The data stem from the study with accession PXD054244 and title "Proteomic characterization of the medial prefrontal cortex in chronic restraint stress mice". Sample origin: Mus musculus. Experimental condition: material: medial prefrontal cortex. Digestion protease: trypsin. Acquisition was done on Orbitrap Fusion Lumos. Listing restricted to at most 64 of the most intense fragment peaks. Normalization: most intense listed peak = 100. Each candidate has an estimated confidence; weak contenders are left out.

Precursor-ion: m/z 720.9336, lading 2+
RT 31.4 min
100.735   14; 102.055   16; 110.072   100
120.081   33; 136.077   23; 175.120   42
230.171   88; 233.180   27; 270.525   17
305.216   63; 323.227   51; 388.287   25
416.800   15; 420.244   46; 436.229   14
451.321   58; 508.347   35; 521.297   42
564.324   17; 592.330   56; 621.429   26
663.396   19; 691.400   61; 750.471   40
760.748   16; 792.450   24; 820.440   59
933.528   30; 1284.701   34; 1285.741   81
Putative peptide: [+304.2071]-DTAVELGK[+304.2071]
Confidence: near certain
Alternatives: none
Modifications: a TMTpro tag on the N-terminus and a TMTpro tag on K8 | Elemental formula: C51[13C]14H111N11[15N]4O20 | Monoisotopic mass: 1439.8481 Da | Cleavages seen: 7 of 7 | Source protein: Microtubule-associated protein 1A (Map1a, Q9QYR6) | Protein positions: 1404-1411 | Species: Mus musculus | Residues whose order the peaks leave open: none
What each peak is:
m/z 305.216: intact tag
m/z 691.400: b4
m/z 820.440: b5
m/z 451.321: y1
m/z 592.330: b3
m/z 420.244: b1
m/z 521.297: b2
m/z 750.471: y4
m/z 508.347: y2
m/z 933.528: b6
m/z 621.429: y3
m/z 792.450: a5
m/z 102.055: imm E